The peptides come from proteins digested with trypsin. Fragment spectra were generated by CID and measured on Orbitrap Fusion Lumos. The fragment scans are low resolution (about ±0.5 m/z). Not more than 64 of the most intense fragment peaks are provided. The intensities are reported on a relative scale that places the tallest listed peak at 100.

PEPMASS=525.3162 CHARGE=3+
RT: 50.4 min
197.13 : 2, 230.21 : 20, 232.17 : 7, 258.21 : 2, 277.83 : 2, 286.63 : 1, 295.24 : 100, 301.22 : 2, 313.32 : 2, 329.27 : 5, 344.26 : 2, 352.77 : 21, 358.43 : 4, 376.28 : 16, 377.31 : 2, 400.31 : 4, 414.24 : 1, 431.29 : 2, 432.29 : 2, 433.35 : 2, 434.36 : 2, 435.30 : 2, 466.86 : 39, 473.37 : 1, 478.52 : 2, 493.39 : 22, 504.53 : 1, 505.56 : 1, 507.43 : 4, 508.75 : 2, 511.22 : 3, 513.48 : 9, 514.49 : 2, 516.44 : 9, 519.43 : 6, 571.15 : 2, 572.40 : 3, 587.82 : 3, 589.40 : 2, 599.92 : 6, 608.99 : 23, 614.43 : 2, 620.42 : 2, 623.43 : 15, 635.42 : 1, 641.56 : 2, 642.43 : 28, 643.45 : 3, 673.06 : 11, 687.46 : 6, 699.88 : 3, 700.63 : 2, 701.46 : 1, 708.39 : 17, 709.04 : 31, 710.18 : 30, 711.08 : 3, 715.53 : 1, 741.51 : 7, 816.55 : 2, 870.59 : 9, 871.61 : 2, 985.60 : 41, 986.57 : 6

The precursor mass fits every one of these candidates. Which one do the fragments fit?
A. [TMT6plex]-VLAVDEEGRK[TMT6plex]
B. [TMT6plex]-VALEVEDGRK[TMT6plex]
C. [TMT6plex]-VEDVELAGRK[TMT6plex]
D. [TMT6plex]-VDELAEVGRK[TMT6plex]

Answer: B
Compare the matched b and y ions: 8 for A, 15 for B, 7 for C and 8 for D.

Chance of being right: 0.99
Marked peaks:
mz,ion
295.24,y3++
985.60,b7
466.86,y6++
642.43,b4
493.39,b7++
352.77,y4++
376.28,y1
623.43,y9++
513.48,b3
870.59,b6
741.51,b5
986.57,b7 13C
599.92,b9++
687.46,y4-NH3
329.27,b1
400.31,b2
643.45,b4 13C
572.40,y3-NH3
587.82,y8++
301.22,a1
377.31,y1 13C
871.61,b6 13C